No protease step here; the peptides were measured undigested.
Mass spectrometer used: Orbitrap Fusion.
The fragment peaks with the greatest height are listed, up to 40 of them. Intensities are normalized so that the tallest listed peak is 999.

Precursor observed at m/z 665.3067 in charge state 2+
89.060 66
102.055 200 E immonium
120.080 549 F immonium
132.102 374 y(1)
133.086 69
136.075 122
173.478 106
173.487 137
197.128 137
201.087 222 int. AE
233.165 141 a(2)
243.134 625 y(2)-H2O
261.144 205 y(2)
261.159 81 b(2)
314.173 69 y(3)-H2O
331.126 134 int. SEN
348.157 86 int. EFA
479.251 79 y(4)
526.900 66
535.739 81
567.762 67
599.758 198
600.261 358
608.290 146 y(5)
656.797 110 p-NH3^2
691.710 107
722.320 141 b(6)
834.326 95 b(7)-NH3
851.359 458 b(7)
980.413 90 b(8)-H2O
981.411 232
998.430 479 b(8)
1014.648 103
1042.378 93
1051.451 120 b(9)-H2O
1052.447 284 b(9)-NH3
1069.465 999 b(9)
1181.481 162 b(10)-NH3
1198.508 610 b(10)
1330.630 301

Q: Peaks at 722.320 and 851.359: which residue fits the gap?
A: With a residue mass of 129.043, glutamate (E) matches the gap of 129.039.

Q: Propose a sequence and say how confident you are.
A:
* FLSENMEFAEL, 0.99

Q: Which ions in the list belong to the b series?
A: b2, b6, b7, b8, b9 and b10.

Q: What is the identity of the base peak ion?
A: You are looking at b(9) at m/z 1069.465, which corresponds to the first 9 residues (FLSENMEFA), charge 1+.